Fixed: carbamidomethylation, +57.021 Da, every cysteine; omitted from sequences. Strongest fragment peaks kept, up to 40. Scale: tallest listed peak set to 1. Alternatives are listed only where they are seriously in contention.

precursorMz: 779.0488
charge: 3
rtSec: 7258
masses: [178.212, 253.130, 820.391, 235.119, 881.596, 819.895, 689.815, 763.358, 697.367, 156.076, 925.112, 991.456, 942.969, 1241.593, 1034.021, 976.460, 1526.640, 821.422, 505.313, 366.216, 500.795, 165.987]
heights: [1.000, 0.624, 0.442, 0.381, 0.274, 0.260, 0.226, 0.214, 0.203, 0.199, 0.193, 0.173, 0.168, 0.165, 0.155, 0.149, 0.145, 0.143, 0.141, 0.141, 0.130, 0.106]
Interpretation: FFAREPQDSYHFLPFSLPH
Certainty: probable
Mass error: +1.0 ppm | Matched intensity: 53% | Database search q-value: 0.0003 | Protein: Clusterin (CLU, A0A5F7ZJ02) | Taxon: Macaca mulatta | Order taken from the database: F1-D8, S9-H11, P14-S16
Peak assignments: 156.076 is y1; 235.119 is y2-H2O; 253.130 is y2; 366.216 is y3; 689.815 is b11^2+; 697.367 is y6; 763.358 is b12^2+; 819.895 is b13^2+; 820.391 is b13^2+ 13C; 976.460 is b16-H2O^2+; 991.456 is b8

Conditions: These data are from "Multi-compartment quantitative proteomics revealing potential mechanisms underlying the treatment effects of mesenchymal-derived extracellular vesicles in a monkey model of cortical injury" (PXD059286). The analysed material came from Macaca mulatta. Conditions of this sample: material: depleted plasma; health: cortical injury of primary motor cortex; time: 14 days after injury (before second infusion). For digestion, trypsin was used. Instrument: Orbitrap Fusion Lumos; fragmentation: HCD.